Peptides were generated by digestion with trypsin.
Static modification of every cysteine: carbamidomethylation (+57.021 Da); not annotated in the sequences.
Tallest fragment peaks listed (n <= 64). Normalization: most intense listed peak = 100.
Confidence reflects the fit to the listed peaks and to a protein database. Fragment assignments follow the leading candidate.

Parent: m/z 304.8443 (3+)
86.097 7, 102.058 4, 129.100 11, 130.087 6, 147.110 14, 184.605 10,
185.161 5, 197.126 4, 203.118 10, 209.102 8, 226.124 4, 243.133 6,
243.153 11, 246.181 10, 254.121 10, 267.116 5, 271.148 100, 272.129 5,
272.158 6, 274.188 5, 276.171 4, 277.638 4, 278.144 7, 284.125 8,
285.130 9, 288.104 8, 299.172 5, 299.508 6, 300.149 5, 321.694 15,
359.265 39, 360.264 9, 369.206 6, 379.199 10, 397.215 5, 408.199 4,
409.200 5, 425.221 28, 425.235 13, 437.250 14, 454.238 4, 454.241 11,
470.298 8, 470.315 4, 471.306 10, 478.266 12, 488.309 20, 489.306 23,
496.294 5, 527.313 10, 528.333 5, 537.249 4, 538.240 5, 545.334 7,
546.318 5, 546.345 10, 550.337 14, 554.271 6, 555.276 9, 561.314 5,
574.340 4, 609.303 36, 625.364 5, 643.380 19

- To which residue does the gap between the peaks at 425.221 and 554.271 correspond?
  For a gap of 129.050, the match is glutamate (E), with residue mass 129.043.

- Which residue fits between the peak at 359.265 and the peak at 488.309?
  The peaks are 129.044 apart, matching glutamate (E) with residue mass 129.043.

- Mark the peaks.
  y2 246.181 | y3 359.265 | y4 488.309 | y5 545.334 | y6++ 321.694 | b2 271.148 | b3++ 184.605 | b4 425.221 | b5 554.271 | b5++ 277.638 | y1-NH3 130.087 | y4-H2O 470.298 | y5-H2O 527.313 | y6-NH3 625.364 | b2-NH3 254.121 | b4-NH3 408.199 | b5-NH3 537.249 | a2 243.153 | prec-NH3+++ 299.172 | int. EL 243.133 | int. PGE 284.125 | L/I immonium 86.097

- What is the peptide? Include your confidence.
  RNPGELVK, 98%

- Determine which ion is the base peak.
  The annotation at m/z 271.148 is b2, which stands for the first 2 residues (RN), charge 1+.

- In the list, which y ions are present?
  y2, y3, y4, y5 and y6.